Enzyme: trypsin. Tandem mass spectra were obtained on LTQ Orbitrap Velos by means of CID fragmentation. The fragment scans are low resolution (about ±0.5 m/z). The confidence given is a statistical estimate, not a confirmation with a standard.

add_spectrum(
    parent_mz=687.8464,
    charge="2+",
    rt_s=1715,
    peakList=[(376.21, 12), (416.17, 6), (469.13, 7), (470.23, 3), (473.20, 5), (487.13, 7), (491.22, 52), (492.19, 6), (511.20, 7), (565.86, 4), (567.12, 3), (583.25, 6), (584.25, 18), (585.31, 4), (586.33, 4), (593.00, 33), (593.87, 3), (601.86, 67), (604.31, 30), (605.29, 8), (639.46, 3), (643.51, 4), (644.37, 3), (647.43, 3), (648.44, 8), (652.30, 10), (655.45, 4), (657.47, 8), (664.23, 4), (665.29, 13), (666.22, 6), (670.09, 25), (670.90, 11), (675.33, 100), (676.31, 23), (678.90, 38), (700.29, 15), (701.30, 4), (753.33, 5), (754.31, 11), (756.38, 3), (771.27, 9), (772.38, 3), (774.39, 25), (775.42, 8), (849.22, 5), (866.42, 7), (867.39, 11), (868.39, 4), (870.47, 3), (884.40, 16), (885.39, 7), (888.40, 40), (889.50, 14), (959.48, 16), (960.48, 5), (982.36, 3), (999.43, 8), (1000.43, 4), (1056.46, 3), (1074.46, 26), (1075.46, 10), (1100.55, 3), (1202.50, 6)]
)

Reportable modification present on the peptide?
No modifications to list.

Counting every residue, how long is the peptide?
Residue count: 13.

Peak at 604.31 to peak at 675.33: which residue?
The match is alanine (A): gap 71.02, residue mass 71.04.

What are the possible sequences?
{"ATQDANVALDTQK": 0.99}

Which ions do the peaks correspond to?
376.21 y3, 491.22 y4, 604.31 y5, 675.33 y6, 774.39 y7, 888.40 y8, 959.48 y9, 1074.46 y10, 1202.50 y11, 601.86 y11²⁺, 652.30 y12²⁺, 416.17 b4, 487.13 b5, 700.29 b7, 771.27 b8, 884.40 b9, 999.43 b10, 1100.55 b11, 473.20 y4-H2O, 586.33 y5-H2O, 756.38 y7-H2O, 870.47 y8-H2O, 1056.46 y10-H2O, 593.00 y11-H2O²⁺, 469.13 b5-H2O, 583.25 b6-H2O, 584.25 b6-NH3, 753.33 b8-H2O, 754.31 b8-NH3, 866.42 b9-H2O, 867.39 b9-NH3, 982.36 b10-NH3, 678.90 precursor-H2O²⁺, 492.19 y4 isotope, 585.31 b6-NH3 isotope, 605.29 y5 isotope, 676.31 y6 isotope, 701.30 b7 isotope, 772.38 b8 isotope, 775.42 y7 isotope, 868.39 b9-NH3 isotope, 885.39 b9 isotope, 889.50 y8 isotope, 960.48 y9 isotope, 1000.43 b10 isotope, 1075.46 y10 isotope

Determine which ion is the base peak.
It is y6 at m/z 675.33: the last 6 residues (ALDTQK), charge 1+.

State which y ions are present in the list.
y3, y4, y5, y6, y7, y8, y9, y10, y11 and y12.

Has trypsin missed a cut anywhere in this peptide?
Count: 0.